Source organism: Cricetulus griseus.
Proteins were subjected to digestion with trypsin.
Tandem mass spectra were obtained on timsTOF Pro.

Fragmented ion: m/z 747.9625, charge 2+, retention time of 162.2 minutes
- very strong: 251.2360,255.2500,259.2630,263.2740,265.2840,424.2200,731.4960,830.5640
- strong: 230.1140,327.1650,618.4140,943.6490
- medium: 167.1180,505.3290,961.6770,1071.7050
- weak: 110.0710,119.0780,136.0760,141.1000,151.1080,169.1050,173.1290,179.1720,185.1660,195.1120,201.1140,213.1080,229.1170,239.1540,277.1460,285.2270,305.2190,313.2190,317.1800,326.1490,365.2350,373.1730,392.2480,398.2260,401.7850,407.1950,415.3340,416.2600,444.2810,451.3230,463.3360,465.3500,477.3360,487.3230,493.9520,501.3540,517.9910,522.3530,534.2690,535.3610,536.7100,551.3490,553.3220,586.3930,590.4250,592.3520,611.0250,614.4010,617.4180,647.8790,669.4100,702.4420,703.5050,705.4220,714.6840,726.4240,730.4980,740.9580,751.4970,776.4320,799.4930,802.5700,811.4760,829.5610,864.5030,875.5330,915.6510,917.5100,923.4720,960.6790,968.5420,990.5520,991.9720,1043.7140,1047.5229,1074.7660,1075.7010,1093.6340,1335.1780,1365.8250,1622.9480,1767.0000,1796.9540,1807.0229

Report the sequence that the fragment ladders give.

A precursor at m/z 747.9625 with charge 2+ means a neutral mass of 1493.910 Da.

y ions in order from the C-terminus, measured from water plus a proton (19.018):
y2 230.1140: +211.0962 = possibly N + P (order not shown)
y3 327.1650: +97.0510 = P
y4 424.2200: +97.0550 = P
Interval from the last y ion to the full peptide (MH+): 1070.70 = a gap of unknown composition

We read the b series from the N-terminus, starting from a proton (1.007):
b1 392.2480: +391.2407 = S with the terminal +304.21
b2 505.3290: +113.0810 = L/I
b3 618.4140: +113.0850 = L/I
b4 731.4960: +113.0820 = L/I
b5 830.5640: +99.0680 = V
b6 943.6490: +113.0850 = L/I
b7 1071.7050: +128.0560 = Q

So far the sequence reads [TMTpro]-SLLLVLQPP(211.0962 Da), with masses in place of the unread parts. L is written for L/I.

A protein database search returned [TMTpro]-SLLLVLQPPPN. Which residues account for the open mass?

PN weighs 211.096, for the gap of 211.0962.
Total: 1493.914 Da calculated, 1493.910 Da from the precursor.

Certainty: 99%
Matched peaks:
830.56 → b5
731.50 → b4
424.22 → y4
618.41 → b3
327.17 → y3
943.65 → b6
230.11 → y2
1071.71 → b7
505.33 → b2
167.12 → int. PP-CO
195.11 → int. PP
477.34 → a2
392.25 → b1
802.57 → a5
407.20 → y4-NH3
703.51 → a4
1043.71 → a7
487.32 → b2-H2O
915.65 → a6